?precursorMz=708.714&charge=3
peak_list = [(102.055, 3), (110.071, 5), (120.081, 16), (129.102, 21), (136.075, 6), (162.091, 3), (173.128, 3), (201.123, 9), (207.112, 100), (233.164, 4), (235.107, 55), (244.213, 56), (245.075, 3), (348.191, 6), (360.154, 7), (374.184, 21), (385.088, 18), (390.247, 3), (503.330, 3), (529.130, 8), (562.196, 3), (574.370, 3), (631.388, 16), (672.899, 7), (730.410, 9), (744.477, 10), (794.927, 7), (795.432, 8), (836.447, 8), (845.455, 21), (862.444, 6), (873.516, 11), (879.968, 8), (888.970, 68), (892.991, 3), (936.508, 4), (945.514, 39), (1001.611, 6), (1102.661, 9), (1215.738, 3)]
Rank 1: SFISTEDELTKELGALRKS
Assignment confidence: near certain
Chemical formula: C92H154N24O33; Protein match: Uncharacterized protein LOC103513684 (LOC103513684, A0A1S3D8Q3); Protein positions: 360-378; Measured neutral mass: 2123.120 Da; Stretches of unproven order: S1-F2, R17-S19
Peak assignments: 207.112 [a2] | 888.970 [y16++] | 235.107 [b2] | 945.514 [y17++] | 845.455 [y15++] | 120.081 [imm. F] | 631.388 [y6] | 873.516 [y8] | 744.477 [y7] | 1102.661 [y10] | 730.410 [y13++] | 201.123 [internal-IS] | 879.968 [y16-H2O++] | 795.432 [y14++ isotope] | 836.447 [y15-H2O++] | 794.927 [y14++] | 672.899 [y12++] | 348.191 [b3] | 1001.611 [y9] | 936.508 [y17-H2O++] | 173.128 [internal-IS-CO] | 102.055 [imm. E] | 390.247 [y3] | 503.330 [y4] | 574.370 [y5] | 245.075 [internal-ED] | 1215.738 [y11]

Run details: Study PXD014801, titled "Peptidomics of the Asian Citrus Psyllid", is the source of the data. The sample originates from Diaphorina citri. Digestion protocol: none (no protease). The mass spectrometer was Orbitrap Fusion Lumos.